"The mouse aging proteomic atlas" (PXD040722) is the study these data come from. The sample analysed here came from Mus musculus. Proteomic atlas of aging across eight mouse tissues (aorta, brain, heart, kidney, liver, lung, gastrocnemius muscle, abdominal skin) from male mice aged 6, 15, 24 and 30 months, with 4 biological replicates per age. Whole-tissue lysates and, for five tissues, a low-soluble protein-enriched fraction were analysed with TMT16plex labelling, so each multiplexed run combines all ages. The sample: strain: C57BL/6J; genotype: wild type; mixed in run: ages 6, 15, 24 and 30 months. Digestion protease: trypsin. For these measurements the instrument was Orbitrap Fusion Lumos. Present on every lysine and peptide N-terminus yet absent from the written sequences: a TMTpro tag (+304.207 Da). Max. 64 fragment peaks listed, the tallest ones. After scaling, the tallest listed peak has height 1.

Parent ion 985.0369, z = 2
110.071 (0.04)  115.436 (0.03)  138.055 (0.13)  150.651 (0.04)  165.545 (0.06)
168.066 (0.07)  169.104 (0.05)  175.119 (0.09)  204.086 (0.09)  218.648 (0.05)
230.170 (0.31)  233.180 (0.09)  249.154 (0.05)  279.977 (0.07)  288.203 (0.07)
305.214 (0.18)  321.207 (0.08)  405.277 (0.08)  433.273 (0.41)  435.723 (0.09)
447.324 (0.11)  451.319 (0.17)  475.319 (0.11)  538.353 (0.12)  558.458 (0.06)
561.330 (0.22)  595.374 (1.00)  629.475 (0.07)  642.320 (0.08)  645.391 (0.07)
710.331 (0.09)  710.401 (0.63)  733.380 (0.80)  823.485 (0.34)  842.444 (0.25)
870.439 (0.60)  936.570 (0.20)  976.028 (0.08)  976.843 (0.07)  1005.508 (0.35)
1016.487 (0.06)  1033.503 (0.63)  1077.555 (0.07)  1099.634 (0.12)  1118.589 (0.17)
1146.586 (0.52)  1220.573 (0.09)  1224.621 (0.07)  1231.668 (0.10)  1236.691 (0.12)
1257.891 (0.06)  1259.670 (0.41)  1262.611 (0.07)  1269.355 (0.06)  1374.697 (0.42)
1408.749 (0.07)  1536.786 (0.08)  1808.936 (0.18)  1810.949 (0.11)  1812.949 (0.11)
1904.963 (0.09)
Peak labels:
y1	451.319
y2	538.353
y3	595.374
y4	710.401
y5	823.485
y6	936.570
y7	1099.634
y8	1236.691
y10	1408.749
y11	1536.786
b1	433.273
b2	561.330
b4	733.380
b5	870.439
b6	1033.503
b7	1146.586
b8	1259.670
b9	1374.697
a1	405.277
a5	842.444
a6	1005.508
a7	1118.589
a8	1231.668
p-H2O++	976.028
H immonium	110.071
whole tag	305.214
Plausible peptides:
1. QQGDHYILN[Deamidated]GSK (near certain, 99%)
Mods: deamidation on N9
Calculated monoisotopic mass: 1968.0562 Da
Mass error: +1.6 ppm
Matched intensity: 73%
Backbone bonds with an ion: 10 of 11
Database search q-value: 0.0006
Source protein: Isobutyryl-CoA dehydrogenase, mitochondrial (Acad8, Q9D7B6)
Organism: Mus musculus